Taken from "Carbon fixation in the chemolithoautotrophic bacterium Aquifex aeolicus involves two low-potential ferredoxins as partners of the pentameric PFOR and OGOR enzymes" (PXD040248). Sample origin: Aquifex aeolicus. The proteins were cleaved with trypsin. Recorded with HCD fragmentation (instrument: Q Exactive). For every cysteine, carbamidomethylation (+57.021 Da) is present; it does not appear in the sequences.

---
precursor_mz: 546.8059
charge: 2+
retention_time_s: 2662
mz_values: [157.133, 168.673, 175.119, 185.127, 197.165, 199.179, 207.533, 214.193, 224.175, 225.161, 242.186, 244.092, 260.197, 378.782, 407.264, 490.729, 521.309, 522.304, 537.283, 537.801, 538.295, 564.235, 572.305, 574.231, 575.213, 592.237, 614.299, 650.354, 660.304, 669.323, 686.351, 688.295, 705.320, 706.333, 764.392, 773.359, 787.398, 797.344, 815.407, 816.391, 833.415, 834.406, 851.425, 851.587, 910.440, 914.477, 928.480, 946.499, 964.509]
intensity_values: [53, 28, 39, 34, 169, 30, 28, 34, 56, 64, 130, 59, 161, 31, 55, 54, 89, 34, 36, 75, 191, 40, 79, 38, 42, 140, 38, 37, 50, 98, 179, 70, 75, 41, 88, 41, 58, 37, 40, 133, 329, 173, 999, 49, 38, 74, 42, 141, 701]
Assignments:
y2 +LK	260.197
y3 +F	407.264
y4 +N	521.309
y5 +E	650.354
y6 +N	764.392
y7 +S	851.425
y8 +L	964.509
b2 +KL	242.186
b5 +SNE	572.305
b6 +N	686.351
b7 +F	833.415
b8 +L	946.499
y7-17	834.406
b2-18	224.175
b2-17	225.161
b6-17	669.323
b7-18	815.407
b7-17	816.391
b8-18	928.480
a2	214.193
prec-18^2	537.801
prec-17^2	538.295
int. NE	244.092
Best match: KLSNENFLK
ID confidence: 0.99
Other contenders: none in contention
Modified residues: none; Precursor error: -0.2 ppm; Matched intensity: 74%; Bond coverage: 8 of 8; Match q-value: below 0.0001; Species: Aquifex aeolicus; Observed mass: 1091.597 Da